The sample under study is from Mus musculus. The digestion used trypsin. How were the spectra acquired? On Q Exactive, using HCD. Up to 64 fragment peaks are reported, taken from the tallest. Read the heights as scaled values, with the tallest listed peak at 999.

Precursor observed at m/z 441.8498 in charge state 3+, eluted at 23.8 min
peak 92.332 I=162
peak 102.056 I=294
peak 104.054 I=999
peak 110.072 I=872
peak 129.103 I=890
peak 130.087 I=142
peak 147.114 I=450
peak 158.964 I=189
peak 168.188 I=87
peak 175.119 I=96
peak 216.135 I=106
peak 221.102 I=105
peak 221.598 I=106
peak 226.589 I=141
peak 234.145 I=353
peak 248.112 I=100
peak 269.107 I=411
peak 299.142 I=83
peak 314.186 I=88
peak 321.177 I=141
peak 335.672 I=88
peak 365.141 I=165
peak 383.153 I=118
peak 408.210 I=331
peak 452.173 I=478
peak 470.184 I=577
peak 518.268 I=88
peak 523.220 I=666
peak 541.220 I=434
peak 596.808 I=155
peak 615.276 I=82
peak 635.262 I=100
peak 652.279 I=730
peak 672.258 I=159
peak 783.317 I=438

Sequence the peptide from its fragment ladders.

With m/z 441.8498 and charge 3+, the precursor has a neutral mass of 1322.528 Da.

y ladder as read from the C-terminus, with water plus a proton (19.018) as the base:
y1 147.114: +128.096 = K
y2 234.145: +87.031 = S
y3 321.177: +87.032 = S
y4 408.210: +87.033 = S
y6 652.279: +244.069 = a gap consistent with D + E, or M(+15.99) + P
y7 783.317: +131.038 = M
From the last y ion to the whole peptide (MH+): 540.22 = a stretch that the mass alone does not identify

We read the b series from the N-terminus, starting from a proton (1.007):
b2 269.107: +268.100 = a gap consistent with H + M
b3 383.153: +114.046 = N
b4 470.184: +87.031 = S
b5 541.220: +71.036 = A
b6 672.258: +131.038 = M

Combined: (268.100 Da)NSAM(244.069 Da)SSSK. These steps give only the mass of each gap.

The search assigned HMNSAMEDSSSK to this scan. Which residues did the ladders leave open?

HM accounts for the 268.100 gap (calc. 268.099).
ED accounts for the 244.069 gap (calc. 244.070).
Total: 1322.523 Da calculated, 1322.528 Da from the precursor.

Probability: 0.99
Explained peaks:
m/z 147.114: y_1
m/z 234.145: y_2
m/z 321.177: y_3
m/z 408.210: y_4
m/z 652.279: y_6
m/z 783.317: y_7
m/z 269.107: b_2
m/z 383.153: b_3
m/z 470.184: b_4
m/z 541.220: b_5
m/z 672.258: b_6
m/z 129.103: y_1-18
m/z 130.087: y_1-17
m/z 216.135: y_2-18
m/z 365.141: b_3-18
m/z 452.173: b_4-18
m/z 226.589: b_4-18^2
m/z 102.056: imm(E)
m/z 104.054: imm(M)
m/z 110.072: imm(H)